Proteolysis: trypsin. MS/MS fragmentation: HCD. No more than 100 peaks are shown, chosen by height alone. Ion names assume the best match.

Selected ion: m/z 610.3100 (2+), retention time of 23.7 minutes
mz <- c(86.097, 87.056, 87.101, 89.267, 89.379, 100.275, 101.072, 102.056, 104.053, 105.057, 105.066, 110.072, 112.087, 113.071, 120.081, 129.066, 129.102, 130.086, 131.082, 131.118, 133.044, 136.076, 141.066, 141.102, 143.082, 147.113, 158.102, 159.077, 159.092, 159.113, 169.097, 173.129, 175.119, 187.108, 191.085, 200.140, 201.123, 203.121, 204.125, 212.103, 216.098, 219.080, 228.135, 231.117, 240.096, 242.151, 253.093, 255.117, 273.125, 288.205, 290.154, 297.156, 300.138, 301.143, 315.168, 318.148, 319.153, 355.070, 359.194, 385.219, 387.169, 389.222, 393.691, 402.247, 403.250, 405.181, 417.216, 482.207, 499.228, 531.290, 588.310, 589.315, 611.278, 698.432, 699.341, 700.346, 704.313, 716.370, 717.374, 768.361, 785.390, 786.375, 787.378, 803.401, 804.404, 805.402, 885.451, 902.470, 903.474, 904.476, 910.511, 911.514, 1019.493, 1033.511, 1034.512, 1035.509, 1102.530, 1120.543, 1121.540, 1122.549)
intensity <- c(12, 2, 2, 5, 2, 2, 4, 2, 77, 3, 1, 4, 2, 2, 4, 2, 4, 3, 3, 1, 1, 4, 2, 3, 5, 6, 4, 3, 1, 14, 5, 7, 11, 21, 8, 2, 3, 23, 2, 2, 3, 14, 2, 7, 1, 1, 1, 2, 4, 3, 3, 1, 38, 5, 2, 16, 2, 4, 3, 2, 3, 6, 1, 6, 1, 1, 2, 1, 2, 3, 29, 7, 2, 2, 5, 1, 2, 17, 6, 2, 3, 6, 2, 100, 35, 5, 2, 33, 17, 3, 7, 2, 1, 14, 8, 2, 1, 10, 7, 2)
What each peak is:
  175.12 y(1) +R
  288.21 y(2) +I
  402.25 y(3) +N
  531.29 y(4) +E
  588.31 y(5) +G
  716.37 y(6) +Q
  803.40 y(7) +S
  902.47 y(8) +V
  1033.51 y(9) +M
  1120.54 y(10) +S
  187.11 b(2) +VS
  318.15 b(3) +M
  417.22 b(4) +V
  385.22 y(3)-NH3
  699.34 y(6)-NH3
  785.39 y(7)-H2O
  786.38 y(7)-NH3
  393.69 y(7)-NH3^2
  885.45 y(8)-NH3
  1102.53 y(10)-H2O
  169.10 b(2)-H2O
  300.14 b(3)-H2O
  159.11 a(2)
  290.15 a(3)
  389.22 a(4)
  191.09 internal SM-CO
  200.14 internal NI-CO
  203.12 internal MV-CO
  216.10 internal SQ
  219.08 internal SM
  228.14 internal NI
  231.12 internal MV
  297.16 internal VSQ-H2O
  315.17 internal VSQ
  405.18 internal SMVS
  86.10 Imm-L/I
  87.06 Imm-N
  101.07 Imm-Q
  102.06 Imm-E
  104.05 Imm-M
  112.09 Imm-R-NH3
  87.10 Imm-L/I M+1
  105.06 Imm-M M+1
  204.13 internal MV-CO M+1
  301.14 b(3)-H2O M+1
  319.15 b(3) M+1
  403.25 y(3) M+1
  589.32 y(5) M+1
  700.35 y(6)-NH3 M+1
  717.37 y(6) M+1
  787.38 y(7)-NH3 M+1
  804.40 y(7) M+1
  805.40 y(7) M+2
  903.47 y(8) M+1
  904.48 y(8) M+2
  1034.51 y(9) M+1
  1035.51 y(9) M+2
  1121.54 y(10) M+1
  1122.55 y(10) M+2
Suggested sequence: VSMVSQGENIR
P(correct): 0.99
Modifications: none
Precursor error: +2.3 ppm
Matched intensity: 84%
Backbone bonds with an ion: 10 of 10